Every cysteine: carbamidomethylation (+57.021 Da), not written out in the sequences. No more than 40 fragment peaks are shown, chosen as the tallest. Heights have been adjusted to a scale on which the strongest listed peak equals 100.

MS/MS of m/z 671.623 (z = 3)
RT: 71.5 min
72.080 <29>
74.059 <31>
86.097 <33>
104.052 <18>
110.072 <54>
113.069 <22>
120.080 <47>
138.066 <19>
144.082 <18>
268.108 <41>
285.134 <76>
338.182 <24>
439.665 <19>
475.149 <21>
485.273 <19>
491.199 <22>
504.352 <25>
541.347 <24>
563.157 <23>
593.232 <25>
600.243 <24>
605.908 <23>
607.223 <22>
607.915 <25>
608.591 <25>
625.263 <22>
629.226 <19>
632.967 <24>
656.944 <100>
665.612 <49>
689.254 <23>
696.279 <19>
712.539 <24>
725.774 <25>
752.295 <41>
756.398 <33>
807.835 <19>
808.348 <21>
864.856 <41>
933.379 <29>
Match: FHNGEEFTAADFVATYR, carrying a calcium ion in place of two protons (+37.947 Da) at an undetermined site
Probability: 0.30
Neutral mass: 2011.847 Da
Assigned peaks:
  72.080 imm. V
  74.059 imm. T
  110.072 imm. H
  120.080 imm. F
  285.134 b2
  338.182 y2
  629.226 b11++
  665.612 prec-H2O+++
  752.295 b13++
  756.398 y6
  807.835 y14++
  864.856 y15++
  933.379 y16++

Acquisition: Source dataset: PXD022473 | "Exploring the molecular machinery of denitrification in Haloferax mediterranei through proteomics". The sample was sourced from Haloferax mediterranei ATCC 33500. Sample conditions: strain: R-4 (ATCC 33500); material: membrane fraction (detergent micelles); genotype: wild type; treatment: anaerobic with 50 mM nitrate (denitrifying); time: 6 days anaerobic incubation; medium: 20% salt water with 0.5% yeast extract; extract: Triton X-100 solubilised membrane proteins; method: reversed-phase peptide LC, positive ESI QTOF, Auto MS/MS. Protease for the digest: trypsin. Fragmentation: CID.